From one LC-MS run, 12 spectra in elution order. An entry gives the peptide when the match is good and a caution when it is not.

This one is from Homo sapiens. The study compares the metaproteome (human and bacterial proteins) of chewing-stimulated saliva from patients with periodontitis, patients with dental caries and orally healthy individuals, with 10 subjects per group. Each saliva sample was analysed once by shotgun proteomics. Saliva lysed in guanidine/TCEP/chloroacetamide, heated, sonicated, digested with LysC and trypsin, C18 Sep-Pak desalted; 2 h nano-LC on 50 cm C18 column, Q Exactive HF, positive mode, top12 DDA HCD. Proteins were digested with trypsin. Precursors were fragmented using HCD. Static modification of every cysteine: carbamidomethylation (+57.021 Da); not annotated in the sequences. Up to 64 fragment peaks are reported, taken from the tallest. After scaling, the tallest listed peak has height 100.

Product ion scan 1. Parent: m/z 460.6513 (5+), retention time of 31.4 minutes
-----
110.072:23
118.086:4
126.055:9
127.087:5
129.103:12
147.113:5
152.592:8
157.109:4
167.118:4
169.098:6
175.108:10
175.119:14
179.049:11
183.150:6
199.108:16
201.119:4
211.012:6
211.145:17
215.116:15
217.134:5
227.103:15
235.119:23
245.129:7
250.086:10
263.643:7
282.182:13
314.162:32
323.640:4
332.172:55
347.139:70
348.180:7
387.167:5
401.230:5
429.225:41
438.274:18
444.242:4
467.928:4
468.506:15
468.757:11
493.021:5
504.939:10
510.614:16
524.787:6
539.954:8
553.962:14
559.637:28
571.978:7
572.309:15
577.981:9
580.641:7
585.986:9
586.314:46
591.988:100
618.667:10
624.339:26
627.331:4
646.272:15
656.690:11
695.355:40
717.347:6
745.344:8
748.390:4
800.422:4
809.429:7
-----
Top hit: HPPPPPFQNQQRPPRRGHR 90%
Precursor mass error: +4.1 ppm | Intensity explained: 44% | Neutral mass: 2298.220 Da
Peak identities: H immonium at 110.072; y1-H2O at 157.109; y1 at 175.119; b4²⁺ at 215.116; int. PF-CO at 217.134; b2 at 235.119; int. PF at 245.129; b5²⁺ at 263.643; b3-H2O at 314.162; b3 at 332.172; a4 at 401.230; b4 at 429.225; y11³⁺ at 467.928; y12³⁺ at 510.614; y13³⁺ at 559.637; y14³⁺ at 591.988; y15³⁺ at 624.339; y16³⁺ at 656.690

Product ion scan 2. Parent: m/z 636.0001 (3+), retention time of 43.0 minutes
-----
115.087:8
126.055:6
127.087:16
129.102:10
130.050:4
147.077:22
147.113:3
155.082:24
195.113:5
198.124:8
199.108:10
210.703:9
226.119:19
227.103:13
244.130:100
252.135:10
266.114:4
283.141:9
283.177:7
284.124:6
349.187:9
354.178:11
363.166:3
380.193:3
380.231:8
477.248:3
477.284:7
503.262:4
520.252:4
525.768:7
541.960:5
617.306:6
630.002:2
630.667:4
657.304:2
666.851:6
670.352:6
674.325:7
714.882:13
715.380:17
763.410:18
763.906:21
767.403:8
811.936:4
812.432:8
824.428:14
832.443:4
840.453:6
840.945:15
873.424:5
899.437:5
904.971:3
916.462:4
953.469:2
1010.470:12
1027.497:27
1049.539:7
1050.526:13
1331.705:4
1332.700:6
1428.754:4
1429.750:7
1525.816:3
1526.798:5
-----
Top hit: PQGPPPPGKPQ[+0.9840]GPPPQGGSK 99%
Precursor mass error: +2.1 ppm | Intensity explained: 41% | Neutral mass: 1904.978 Da
Peak identities: y1-H2O at 129.102; y1 at 147.113; a2 at 198.124; b2 at 226.119; int. GPP at 252.135; b3-NH3 at 266.114; b3 at 283.141; int. PGK at 283.177; int. PQ[+0.9840]G at 284.124; int. GPPP at 349.187; b4-NH3 at 363.166; b4 at 380.193; int. PPGK at 380.231; b5 at 477.248; int. PPPGK at 477.284; y11²⁺ at 525.768; y17³⁺ at 541.960; p-H2O³⁺ at 630.002; y14²⁺ at 666.851; y7 at 670.352; y15²⁺ at 715.380; y16²⁺ at 763.906; y8 at 767.403; y17²⁺ at 812.432; y9 at 824.428; y18²⁺ at 840.945; y19²⁺ at 904.971; y10 at 953.469; y11 at 1050.526; y14 at 1332.700; y15 at 1429.750; y16 at 1526.798

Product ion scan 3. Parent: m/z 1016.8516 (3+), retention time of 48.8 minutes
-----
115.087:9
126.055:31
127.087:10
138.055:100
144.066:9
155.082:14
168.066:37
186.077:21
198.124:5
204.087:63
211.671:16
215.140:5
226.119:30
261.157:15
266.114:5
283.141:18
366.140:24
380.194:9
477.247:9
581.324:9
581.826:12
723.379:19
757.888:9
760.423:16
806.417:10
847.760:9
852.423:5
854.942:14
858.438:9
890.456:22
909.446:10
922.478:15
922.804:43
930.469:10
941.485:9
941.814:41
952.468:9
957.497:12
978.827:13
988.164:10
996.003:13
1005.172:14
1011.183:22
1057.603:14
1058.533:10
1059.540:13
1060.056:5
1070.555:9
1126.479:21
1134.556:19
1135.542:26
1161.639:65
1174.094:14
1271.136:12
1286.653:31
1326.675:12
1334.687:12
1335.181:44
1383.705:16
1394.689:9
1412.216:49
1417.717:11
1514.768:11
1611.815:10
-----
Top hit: PQGPPPQGGNKPQGPPPPGKPQ[+0.9840]GPPPQGDNK 99%
Precursor mass error: +3.8 ppm | Intensity explained: 45% | Neutral mass: 3047.533 Da
Peak identities: a2 at 198.124; b2 at 226.119; y2 at 261.157; b3-NH3 at 266.114; b3 at 283.141; b4 at 380.194; b5 at 477.247; y15²⁺ at 757.888; y16²⁺ at 806.417; y8 at 852.423; y17²⁺ at 854.942; y9 at 909.446; y28³⁺ at 922.804; y29³⁺ at 941.814; b20²⁺ at 957.497; y20²⁺ at 996.003; p-NH3³⁺ at 1011.183; b11 at 1058.533; b11 13C at 1059.540; y21²⁺ at 1060.056; b22²⁺ at 1070.555; y11 at 1135.542; y24²⁺ at 1174.094; y26²⁺ at 1286.653; y27-NH3²⁺ at 1326.675; y27²⁺ at 1335.181; y28²⁺ at 1383.705; b29²⁺ at 1394.689; y29²⁺ at 1412.216; y14 at 1417.717; y15 at 1514.768; y16 at 1611.815

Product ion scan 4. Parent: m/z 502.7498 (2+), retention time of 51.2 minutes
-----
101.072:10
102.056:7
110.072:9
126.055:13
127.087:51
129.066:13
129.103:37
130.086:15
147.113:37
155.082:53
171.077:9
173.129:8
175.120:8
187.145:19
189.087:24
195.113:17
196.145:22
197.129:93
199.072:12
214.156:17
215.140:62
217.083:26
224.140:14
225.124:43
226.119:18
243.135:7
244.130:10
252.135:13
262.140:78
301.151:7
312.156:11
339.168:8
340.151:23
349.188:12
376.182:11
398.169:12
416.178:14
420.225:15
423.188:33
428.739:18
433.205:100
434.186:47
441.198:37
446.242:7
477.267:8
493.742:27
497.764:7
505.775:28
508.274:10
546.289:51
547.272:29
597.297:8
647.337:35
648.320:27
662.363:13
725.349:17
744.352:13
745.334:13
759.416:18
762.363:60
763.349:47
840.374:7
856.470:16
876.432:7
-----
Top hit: QLDTLGN[+0.9840]DK 75% / Q[+0.9840]LDTLGNDK 20%
The site of the modification is ambiguous.
Neutral mass: 1003.485 Da
Peak identities, assuming the first: a1 at 101.072; y1-H2O at 129.103; y1-NH3 at 130.086; y1 at 147.113; a2 at 214.156; b2-H2O at 224.140; b2-NH3 at 225.124; y2-H2O at 244.130; y2 at 262.140; b3-H2O at 339.168; b3-NH3 at 340.151; y4-H2O at 416.178; y4 at 434.186; b4-NH3 at 441.198; p-H2O²⁺ at 493.742; y5 at 547.272; y6 at 648.320; b7-H2O at 725.349; y7-H2O at 745.334; y7 at 763.349; b8-H2O at 840.374; y8 at 876.432

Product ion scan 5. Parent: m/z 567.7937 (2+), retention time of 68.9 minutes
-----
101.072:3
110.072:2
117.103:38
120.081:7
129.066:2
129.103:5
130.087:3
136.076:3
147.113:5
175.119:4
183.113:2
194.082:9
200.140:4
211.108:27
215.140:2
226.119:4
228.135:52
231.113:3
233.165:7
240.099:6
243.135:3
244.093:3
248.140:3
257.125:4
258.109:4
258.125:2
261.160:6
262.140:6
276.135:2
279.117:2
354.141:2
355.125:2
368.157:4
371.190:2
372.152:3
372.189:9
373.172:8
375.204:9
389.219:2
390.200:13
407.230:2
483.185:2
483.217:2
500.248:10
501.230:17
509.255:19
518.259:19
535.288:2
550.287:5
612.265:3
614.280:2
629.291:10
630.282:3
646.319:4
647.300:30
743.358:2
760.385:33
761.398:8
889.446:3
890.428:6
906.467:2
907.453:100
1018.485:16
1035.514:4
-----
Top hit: VQFLEQQN[+0.9840]K 90% / VQFLEQQ[+0.9840]NK 10%
The site of the modification is ambiguous.
Precursor mass error: +1.0 ppm | Intensity explained: 80% | Neutral mass: 1133.573 Da
Peak identities, assuming the first: Q immonium at 101.072; F immonium at 120.081; y1-H2O at 129.103; y1-NH3 at 130.087; y1 at 147.113; a2 at 200.140; b2-NH3 at 211.108; int. LE-CO at 215.140; b2 at 228.135; int. FL-CO at 233.165; int. EQ-H2O at 240.099; int. LE at 243.135; int. QN[+0.9840] at 244.093; int. QF-CO at 248.140; int. QQ at 257.125; int. EQ at 258.109; int. FL at 261.160; y2 at 262.140; int. QF at 276.135; int. QQN[+0.9840] at 372.152; y3-H2O at 372.189; y3-NH3 at 373.172; b3 at 375.204; int. QFL at 389.219; y3 at 390.200; y4-H2O at 500.248; y4-NH3 at 501.230; y8-H2O²⁺ at 509.255; y4 at 518.259; y5-H2O at 629.291; y5 at 647.300; y6-NH3 at 743.358; y6 at 760.385; y7-H2O at 889.446; y7-NH3 at 890.428; y7 at 907.453; y8-NH3 at 1018.485; y8 at 1035.514

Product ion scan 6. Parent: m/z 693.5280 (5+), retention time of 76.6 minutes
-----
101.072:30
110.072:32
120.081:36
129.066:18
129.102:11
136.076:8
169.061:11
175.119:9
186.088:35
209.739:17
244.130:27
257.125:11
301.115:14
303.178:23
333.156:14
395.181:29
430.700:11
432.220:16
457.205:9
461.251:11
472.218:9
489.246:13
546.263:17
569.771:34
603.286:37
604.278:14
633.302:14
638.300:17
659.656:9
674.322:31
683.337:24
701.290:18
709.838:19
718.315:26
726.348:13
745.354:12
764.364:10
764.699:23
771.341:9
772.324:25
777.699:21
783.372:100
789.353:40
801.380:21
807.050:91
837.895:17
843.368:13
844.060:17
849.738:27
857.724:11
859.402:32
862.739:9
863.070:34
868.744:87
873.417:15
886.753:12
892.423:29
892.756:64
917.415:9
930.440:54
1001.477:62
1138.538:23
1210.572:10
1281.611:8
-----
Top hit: FGQGVDNAAGQAGNEAGRFGQGVHHAAGQAGNEAGR 99%
Precursor mass error: +3.6 ppm | Intensity explained: 79% | Neutral mass: 3462.604 Da
Peak identities: Q immonium at 101.072; H immonium at 110.072; F immonium at 120.081; int. AG at 129.066; y1 at 175.119; int. GQ at 186.088; int. NAA at 257.125; int. DNA at 301.115; y3 at 303.178; b3 at 333.156; y4 at 432.220; a5 at 461.251; b5-NH3 at 472.218; b5 at 489.246; y5 at 546.263; y12²⁺ at 569.771; y6 at 603.286; b6 at 604.278; y13²⁺ at 638.300; y20³⁺ at 659.656; y7 at 674.322; y21³⁺ at 683.337; b7-NH3 at 701.290; b7 at 718.315; y22³⁺ at 726.348; y23³⁺ at 764.364; y23³⁺ 13C at 764.699; b8-H2O at 771.341; b8-NH3 at 772.324; y24³⁺ at 783.372; b8 at 789.353; y25³⁺ at 807.050; b9-NH3 at 843.368; y26³⁺ at 849.738; y9 at 859.402; y27³⁺ at 868.744; y18-H2O²⁺ at 873.417; y28³⁺ at 892.423; y28³⁺ 13C at 892.756; b10 at 917.415; y10 at 930.440; y11 at 1001.477; y12 at 1138.538

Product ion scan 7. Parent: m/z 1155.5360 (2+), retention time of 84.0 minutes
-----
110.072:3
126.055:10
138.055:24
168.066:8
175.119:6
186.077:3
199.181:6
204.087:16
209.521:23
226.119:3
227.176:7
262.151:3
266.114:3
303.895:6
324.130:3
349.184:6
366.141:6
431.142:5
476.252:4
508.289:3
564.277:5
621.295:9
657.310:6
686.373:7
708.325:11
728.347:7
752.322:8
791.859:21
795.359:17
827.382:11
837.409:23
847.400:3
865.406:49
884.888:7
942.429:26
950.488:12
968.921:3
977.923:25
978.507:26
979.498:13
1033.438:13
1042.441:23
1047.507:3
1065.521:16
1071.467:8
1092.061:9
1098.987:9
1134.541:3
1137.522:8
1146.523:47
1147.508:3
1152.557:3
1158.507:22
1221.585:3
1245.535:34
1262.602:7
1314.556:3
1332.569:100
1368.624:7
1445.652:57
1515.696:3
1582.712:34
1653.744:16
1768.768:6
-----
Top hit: LLEGEDAHLSSSQ[+0.9840]FSSGSQSSR 99%
Precursor mass error: +7.2 ppm | Intensity explained: 77% | Neutral mass: 2309.057 Da
Peak identities: H immonium at 110.072; y1 at 175.119; a2 at 199.181; b2 at 227.176; y2 at 262.151; int. DAH at 324.130; y3 at 349.184; int. EGED at 431.142; y5 at 564.277; y6 at 621.295; b6 at 657.310; y7 at 708.325; b7 at 728.347; y15²⁺ at 791.859; y8 at 795.359; y16²⁺ at 827.382; a8 at 837.409; b8-H2O at 847.400; b8 at 865.406; y17²⁺ at 884.888; y9 at 942.429; y19-H2O²⁺ at 968.921; y19²⁺ at 977.923; y20-H2O²⁺ at 1033.438; y20²⁺ at 1042.441; b10-H2O at 1047.507; b10 at 1065.521; y10 at 1071.467; y21²⁺ at 1098.987; b11-H2O at 1134.541; p-H2O²⁺ at 1146.523; b11 at 1152.557; y11 at 1158.507; b12-H2O at 1221.585; y12 at 1245.535; y13-H2O at 1314.556; y13 at 1332.569; b13 at 1368.624; y14 at 1445.652; b14 at 1515.696; y15 at 1582.712; y16 at 1653.744; y17 at 1768.768

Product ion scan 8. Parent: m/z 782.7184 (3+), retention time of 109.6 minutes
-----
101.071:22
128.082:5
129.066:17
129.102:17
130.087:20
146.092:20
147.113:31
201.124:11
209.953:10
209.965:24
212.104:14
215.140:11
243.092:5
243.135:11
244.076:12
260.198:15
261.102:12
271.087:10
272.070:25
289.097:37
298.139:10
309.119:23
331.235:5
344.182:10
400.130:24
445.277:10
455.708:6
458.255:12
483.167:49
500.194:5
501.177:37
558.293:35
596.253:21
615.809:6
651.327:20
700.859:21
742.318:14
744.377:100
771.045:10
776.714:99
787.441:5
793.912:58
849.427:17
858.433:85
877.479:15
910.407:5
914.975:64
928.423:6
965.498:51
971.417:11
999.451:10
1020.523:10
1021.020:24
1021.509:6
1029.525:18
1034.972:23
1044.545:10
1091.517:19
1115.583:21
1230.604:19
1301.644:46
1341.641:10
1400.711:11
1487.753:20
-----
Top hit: QCQTLQ[+0.9840]VSVADAEQRGENALK 99%
Precursor mass error: +2.2 ppm | Intensity explained: 80% | Neutral mass: 2345.133 Da
Peak identities: a1 at 101.071; y1-H2O at 129.102; y1-NH3 at 130.087; y1 at 147.113; int. TL at 215.140; int. LQ[+0.9840] at 243.135; y2 at 260.198; a2 at 261.102; b2-H2O at 271.087; b2-NH3 at 272.070; b2 at 289.097; y3 at 331.235; int. TLQ[+0.9840] at 344.182; b3-NH3 at 400.130; y4 at 445.277; y8²⁺ at 458.255; b4-H2O at 500.194; b4-NH3 at 501.177; y10²⁺ at 558.293; y11²⁺ at 615.809; y12²⁺ at 651.327; y13²⁺ at 700.859; b6-H2O at 742.318; y14²⁺ at 744.377; p-H2O³⁺ at 776.714; y7 at 787.441; y15²⁺ at 793.912; y16-H2O²⁺ at 849.427; y16²⁺ at 858.433; y17²⁺ at 914.975; b8-H2O at 928.423; y18²⁺ at 965.498; b18-H2O²⁺ at 999.451; y19-H2O²⁺ at 1020.523; y19-NH3²⁺ at 1021.020; y19²⁺ at 1029.525; b19-H2O²⁺ at 1034.972; y9 at 1044.545; b20-H2O²⁺ at 1091.517; y10 at 1115.583; y11 at 1230.604; y12 at 1301.644; y13 at 1400.711; y14 at 1487.753

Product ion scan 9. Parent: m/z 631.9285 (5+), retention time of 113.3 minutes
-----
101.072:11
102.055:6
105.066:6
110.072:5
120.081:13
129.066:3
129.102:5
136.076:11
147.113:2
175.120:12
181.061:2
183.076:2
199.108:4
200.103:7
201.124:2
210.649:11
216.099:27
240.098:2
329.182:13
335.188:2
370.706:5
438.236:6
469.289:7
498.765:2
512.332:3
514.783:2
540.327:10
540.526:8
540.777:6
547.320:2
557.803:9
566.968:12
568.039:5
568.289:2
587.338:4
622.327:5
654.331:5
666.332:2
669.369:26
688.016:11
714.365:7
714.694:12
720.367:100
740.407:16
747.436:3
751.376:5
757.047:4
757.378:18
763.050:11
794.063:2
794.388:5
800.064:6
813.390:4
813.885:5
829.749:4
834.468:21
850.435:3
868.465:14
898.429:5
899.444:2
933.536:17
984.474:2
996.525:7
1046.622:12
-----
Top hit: LRAQAEAQQPTFDALRDELRGAQEVGER with an M+1 precursor 90%
Intensity explained: 53% | Neutral mass: 3154.606 Da (M+1 peak)
Peak identities: Q immonium at 101.072; E immonium at 102.055; F immonium at 120.081; int. GA at 129.066; y1 at 175.120; int. PT at 199.108; int. AQ at 200.103; b6²⁺ at 335.188; b7²⁺ at 370.706; b4 at 469.289; b9²⁺ at 498.765; a5 at 512.332; b5 at 540.327; y10²⁺ at 557.803; y15³⁺ at 566.968; y11²⁺ at 622.327; y17³⁺ at 654.331; b6 at 669.369; y18³⁺ at 688.016; y19³⁺ at 720.367; b7 at 740.407; y20³⁺ at 763.050; b8 at 868.465; b9 at 996.525

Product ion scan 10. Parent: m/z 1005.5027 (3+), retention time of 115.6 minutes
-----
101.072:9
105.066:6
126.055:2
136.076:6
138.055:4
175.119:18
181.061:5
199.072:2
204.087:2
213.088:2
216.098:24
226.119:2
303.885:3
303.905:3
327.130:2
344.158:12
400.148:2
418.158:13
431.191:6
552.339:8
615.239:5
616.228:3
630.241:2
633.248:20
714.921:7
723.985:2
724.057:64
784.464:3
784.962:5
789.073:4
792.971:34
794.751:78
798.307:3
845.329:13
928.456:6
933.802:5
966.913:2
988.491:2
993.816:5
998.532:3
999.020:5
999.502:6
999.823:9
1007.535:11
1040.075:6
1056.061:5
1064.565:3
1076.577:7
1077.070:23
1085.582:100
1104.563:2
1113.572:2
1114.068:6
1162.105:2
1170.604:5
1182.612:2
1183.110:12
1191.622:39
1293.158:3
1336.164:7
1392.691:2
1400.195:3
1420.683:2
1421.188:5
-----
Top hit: SQQSSDPDPNCVDRPVEGYLAVAVVRR 90%
Precursor mass error: +6.2 ppm | Intensity explained: 61% | Neutral mass: 3013.486 Da
Peak identities: Q immonium at 101.072; Y immonium at 136.076; y1 at 175.119; b2-NH3 at 199.072; int. DP at 213.088; b2 at 216.098; b3-NH3 at 327.130; b3 at 344.158; int. QSSD at 418.158; b4 at 431.191; y10²⁺ at 552.339; b6-H2O at 615.239; b6 at 633.248; y13²⁺ at 714.921; y14-NH3²⁺ at 784.464; y14-NH3²⁺ 13C at 784.962; y14²⁺ at 792.971; b8 at 845.329; y25³⁺ at 933.802; p-H2O³⁺ at 999.502; p-NH3³⁺ at 999.823; y19-H2O²⁺ at 1076.577; y19-NH3²⁺ at 1077.070; y19²⁺ at 1085.582; y21-H2O²⁺ at 1182.612; y21-NH3²⁺ at 1183.110; y21²⁺ at 1191.622; y24²⁺ at 1336.164; y25²⁺ at 1400.195; b26²⁺ at 1420.683; b26²⁺ 13C at 1421.188

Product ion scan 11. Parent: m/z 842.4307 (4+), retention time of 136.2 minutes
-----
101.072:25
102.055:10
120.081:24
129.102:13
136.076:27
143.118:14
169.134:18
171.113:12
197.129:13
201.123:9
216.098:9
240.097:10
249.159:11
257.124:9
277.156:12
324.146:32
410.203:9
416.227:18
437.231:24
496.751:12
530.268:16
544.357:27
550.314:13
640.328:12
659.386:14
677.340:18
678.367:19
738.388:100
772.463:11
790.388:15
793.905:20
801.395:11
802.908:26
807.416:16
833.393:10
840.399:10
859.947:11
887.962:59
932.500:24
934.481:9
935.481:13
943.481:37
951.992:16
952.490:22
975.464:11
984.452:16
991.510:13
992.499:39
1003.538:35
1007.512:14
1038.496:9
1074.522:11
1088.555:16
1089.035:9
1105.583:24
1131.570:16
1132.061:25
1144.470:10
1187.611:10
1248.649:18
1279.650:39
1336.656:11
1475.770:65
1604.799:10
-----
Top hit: WHLLQQ[+0.9840]QGLSGSQQGLEPVFEACLDQLRK 85% / WHLLQ[+0.9840]QQGLSGSQQGLEPVFEACLDQLRK 10%
The site of the modification is ambiguous.
Precursor mass error: +3.3 ppm | Intensity explained: 76% | Neutral mass: 3365.694 Da
Peak identities, assuming the first: Q immonium at 101.072; E immonium at 102.055; F immonium at 120.081; y1-H2O at 129.102; int. GL-CO at 143.118; int. PV-CO at 169.134; int. GL at 171.113; int. PV at 197.129; int. LS at 201.123; int. SQ at 216.098; int. QQ at 257.124; b2 at 324.146; b3 at 437.231; b8²⁺ at 496.751; y4 at 544.357; b4 at 550.314; y10²⁺ at 640.328; y5 at 659.386; b5 at 678.367; y12²⁺ at 738.388; y6 at 772.463; b6-NH3 at 790.388; y13-H2O²⁺ at 793.905; y13²⁺ at 802.908; b6 at 807.416; y15²⁺ at 887.962; y7 at 932.500; b7 at 935.481; y16-NH3²⁺ at 943.481; y16²⁺ at 951.992; y16²⁺ 13C at 952.490; b8-NH3 at 975.464; b8 at 992.499; y8 at 1003.538; y17-NH3²⁺ at 1007.512; b9-NH3 at 1088.555; b9 at 1105.583; y20²⁺ at 1131.570; y10 at 1279.650; b12 at 1336.656; y12 at 1475.770; y13 at 1604.799

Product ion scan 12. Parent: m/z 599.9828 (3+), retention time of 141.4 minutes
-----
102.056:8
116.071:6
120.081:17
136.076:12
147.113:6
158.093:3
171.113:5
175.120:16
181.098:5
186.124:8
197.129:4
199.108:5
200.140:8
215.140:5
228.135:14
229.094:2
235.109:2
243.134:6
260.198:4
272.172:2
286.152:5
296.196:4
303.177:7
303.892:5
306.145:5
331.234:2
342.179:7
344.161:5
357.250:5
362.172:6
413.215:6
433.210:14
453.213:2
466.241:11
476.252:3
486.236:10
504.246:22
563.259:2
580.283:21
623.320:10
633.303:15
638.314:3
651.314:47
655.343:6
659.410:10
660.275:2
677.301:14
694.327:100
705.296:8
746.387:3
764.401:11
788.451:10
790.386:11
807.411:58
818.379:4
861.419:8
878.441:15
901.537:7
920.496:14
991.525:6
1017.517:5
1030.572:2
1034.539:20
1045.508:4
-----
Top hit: PTYAAFINLLNNYQR 99%
Precursor mass error: +3.1 ppm | Intensity explained: 81% | Neutral mass: 1796.927 Da
Peak identities: F immonium at 120.081; Y immonium at 136.076; y1-NH3 at 158.093; a2 at 171.113; y1 at 175.120; b2-H2O at 181.098; b2 at 199.108; int. IN-CO at 200.140; int. IN at 228.135; int. NN at 229.094; int. YA at 235.109; y2-NH3 at 286.152; y2 at 303.177; int. YAA at 306.145; int. LNN at 342.179; b3-H2O at 344.161; b3 at 362.172; b4 at 433.210; int. YAAF at 453.213; y3 at 466.241; a5 at 476.252; b5-H2O at 486.236; b5 at 504.246; y4-NH3 at 563.259; y4 at 580.283; a6 at 623.320; b6-H2O at 633.303; b6 at 651.314; y5-NH3 at 677.301; y5 at 694.327; b7-H2O at 746.387; b7 at 764.401; y6-NH3 at 790.386; y6 at 807.411; b8-NH3 at 861.419; b8 at 878.441; y7 at 920.496; b9 at 991.525; y8-NH3 at 1017.517; y8 at 1034.539